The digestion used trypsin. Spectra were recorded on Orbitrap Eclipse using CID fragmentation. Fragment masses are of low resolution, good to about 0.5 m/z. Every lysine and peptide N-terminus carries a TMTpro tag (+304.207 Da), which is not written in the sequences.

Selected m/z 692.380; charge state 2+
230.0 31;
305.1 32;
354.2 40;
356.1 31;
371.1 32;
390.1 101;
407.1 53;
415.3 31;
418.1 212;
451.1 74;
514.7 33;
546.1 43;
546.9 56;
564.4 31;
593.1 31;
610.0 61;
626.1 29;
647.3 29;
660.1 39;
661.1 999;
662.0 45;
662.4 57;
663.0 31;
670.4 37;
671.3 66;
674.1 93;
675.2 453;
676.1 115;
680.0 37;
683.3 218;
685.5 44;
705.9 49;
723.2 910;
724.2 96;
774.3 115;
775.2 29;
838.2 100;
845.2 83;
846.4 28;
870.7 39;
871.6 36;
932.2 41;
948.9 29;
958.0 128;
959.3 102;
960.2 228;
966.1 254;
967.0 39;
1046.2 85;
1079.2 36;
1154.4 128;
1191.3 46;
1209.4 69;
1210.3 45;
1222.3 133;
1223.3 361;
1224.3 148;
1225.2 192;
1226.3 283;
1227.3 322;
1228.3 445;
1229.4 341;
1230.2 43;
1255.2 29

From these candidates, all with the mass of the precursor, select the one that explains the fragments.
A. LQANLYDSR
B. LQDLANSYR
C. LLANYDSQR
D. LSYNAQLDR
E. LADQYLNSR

Option: B; peptide: LQDLANSYR. Ion matches (b and y): 5 for A, 12 for B, 4 for C, 3 for D and 3 for E.

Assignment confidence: secure
Ions assigned:
390.1 a1
407.1 y3-H2O
418.1 b1
546.1 b2
593.1 y5-NH3
610.0 y5
661.1 b3
662.0 b3 13C
683.3 precursor-H2O 2+
723.2 y6
724.2 y6 13C
774.3 b4
775.2 b4 13C
838.2 y7
845.2 b5
959.3 b6
966.1 y8
967.0 y8 13C
1046.2 b7
1191.3 b8-H2O
1209.4 b8
1210.3 b8 13C